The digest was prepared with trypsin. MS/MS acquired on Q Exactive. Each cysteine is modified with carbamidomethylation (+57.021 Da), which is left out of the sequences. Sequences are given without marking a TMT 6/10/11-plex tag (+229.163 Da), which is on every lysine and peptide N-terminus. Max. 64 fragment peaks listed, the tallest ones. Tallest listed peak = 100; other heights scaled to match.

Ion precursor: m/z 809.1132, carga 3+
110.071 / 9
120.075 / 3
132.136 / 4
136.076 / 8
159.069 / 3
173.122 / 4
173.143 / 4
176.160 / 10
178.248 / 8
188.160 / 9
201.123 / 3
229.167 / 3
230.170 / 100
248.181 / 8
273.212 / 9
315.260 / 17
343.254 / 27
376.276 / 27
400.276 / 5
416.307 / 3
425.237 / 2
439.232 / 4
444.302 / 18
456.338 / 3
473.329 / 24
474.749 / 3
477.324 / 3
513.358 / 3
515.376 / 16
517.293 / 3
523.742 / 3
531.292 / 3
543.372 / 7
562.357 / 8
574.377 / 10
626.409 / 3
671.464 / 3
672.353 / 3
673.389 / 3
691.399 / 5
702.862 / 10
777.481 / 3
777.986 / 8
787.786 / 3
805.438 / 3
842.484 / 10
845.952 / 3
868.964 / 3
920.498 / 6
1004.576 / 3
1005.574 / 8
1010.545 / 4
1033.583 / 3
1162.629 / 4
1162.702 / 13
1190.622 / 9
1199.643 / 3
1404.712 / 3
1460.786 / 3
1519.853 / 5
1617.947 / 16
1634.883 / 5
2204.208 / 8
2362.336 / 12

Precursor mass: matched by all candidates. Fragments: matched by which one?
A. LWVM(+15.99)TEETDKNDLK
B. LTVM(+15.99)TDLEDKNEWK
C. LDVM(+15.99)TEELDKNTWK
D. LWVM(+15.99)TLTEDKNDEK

Answer: B
The matched b and y ions number 2 for A, 10 for B, 4 for C and 2 for D.

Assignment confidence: confident, 98%
Assignments: [(230.170, "whole tag"), (315.260, "a1"), (343.254, "b1"), (376.276, "y1"), (416.307, "a2"), (444.302, "b2"), (515.376, "a3"), (543.372, "b3"), (562.357, "y2"), (626.409, "b4-CH4SO"), (673.389, "y3-H2O"), (691.399, "y3"), (787.786, "parent-CH4SO^3+"), (805.438, "y4"), (842.484, "b6-CH4SO"), (1162.702, "y5"), (1199.643, "b9-CH4SO"), (1519.853, "y8"), (1634.883, "y9")]